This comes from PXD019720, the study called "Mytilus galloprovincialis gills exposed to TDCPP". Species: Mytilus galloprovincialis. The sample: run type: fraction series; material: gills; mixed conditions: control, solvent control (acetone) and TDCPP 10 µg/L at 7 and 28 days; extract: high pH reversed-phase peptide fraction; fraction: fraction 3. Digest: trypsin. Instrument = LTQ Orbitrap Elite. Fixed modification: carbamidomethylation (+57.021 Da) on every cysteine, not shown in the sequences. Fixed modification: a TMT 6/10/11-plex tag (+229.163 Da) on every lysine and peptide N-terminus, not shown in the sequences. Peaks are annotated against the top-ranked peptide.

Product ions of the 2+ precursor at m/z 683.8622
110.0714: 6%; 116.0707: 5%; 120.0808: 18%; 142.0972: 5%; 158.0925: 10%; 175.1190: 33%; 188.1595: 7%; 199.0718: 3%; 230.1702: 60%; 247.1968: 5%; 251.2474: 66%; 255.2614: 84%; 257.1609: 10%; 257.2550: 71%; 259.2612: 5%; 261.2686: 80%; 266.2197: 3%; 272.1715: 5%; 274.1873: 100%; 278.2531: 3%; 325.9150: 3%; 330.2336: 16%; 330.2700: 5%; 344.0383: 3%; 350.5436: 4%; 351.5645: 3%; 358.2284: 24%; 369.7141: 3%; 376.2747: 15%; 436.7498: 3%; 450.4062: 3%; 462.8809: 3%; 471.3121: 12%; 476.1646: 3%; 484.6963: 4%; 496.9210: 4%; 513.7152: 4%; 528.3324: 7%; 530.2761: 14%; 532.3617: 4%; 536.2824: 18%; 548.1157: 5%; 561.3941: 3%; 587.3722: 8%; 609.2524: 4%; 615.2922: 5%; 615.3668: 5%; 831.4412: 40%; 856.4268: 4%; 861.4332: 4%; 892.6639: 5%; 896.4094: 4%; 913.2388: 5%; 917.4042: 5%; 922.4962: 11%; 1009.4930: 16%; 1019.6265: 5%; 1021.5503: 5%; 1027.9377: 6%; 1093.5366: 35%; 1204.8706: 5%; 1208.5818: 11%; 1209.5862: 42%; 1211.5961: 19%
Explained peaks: {"y1": 175.1190, "y2": 274.1873, "y4": 536.2824, "y8": 896.4094, "y9": 1009.4930, "b1": 358.2284, "b2": 471.3121, "b3": 528.3324, "b4": 615.3668, "b6": 831.4412, "b8": 1093.5366, "y1-NH3": 158.0925, "y2-NH3": 257.1609, "a1": 330.2336, "a4": 587.3722, "Imm-F": 120.0808, "intact tag": 230.1702}
Ranked matches:
* QLGSTDFDVR - 99%
PTMs: only the fixed ones; Formula: C56[13C]4H96N15[15N]O20; Explained intensity: 42%; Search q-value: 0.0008; Protein match: Vitellogenin domain-containing protein (MGAL_10B068583, A0A8B6DJL7); Measured neutral mass: 1365.710 Da; Residues whose order the peaks leave open: T5-D6, F7-D8